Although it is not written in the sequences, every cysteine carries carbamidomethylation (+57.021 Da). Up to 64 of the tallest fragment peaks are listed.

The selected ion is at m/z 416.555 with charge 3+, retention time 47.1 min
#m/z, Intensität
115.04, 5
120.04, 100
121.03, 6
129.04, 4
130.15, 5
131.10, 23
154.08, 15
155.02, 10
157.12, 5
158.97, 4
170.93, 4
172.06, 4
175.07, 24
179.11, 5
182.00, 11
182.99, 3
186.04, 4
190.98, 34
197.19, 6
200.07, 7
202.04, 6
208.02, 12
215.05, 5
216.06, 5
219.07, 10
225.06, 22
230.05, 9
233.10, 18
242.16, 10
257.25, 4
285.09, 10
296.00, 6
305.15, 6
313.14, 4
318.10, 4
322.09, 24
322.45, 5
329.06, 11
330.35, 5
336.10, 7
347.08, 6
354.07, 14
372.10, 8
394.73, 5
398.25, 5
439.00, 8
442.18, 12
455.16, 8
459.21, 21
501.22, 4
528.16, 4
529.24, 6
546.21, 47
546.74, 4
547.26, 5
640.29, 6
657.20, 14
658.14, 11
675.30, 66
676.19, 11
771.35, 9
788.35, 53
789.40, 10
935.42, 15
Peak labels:
175.07  y1 +R
322.09  y2 +F
459.21  y3 +H
230.05  y3 2+
546.21  y4 +S
675.30  y5 +E
788.35  y6 +I
394.73  y6 2+
935.42  y7 +F
242.16  b2 +LQ
313.14  b3 +A
305.15  y2-NH3
529.24  y4-NH3
225.06  b2-NH3
285.09  a3
442.18  b4-H2O or y3-NH3
771.35  b7-H2O or y6-NH3
120.04  imm F
676.19  y5 isotope
Suggested sequence: LQAFIESHFR
P(correct): 0.99
Other contenders: none
Mods: none; Formula: C58H86N16O15; Theoretical neutral mass: 1246.6459 Da; Intensity explained: 56%; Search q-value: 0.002; Order taken from the database: L1-Q2

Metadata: The protease used was trypsin. Fragmentation technique: HCD. Expect fragment mass errors of up to 0.5 m/z.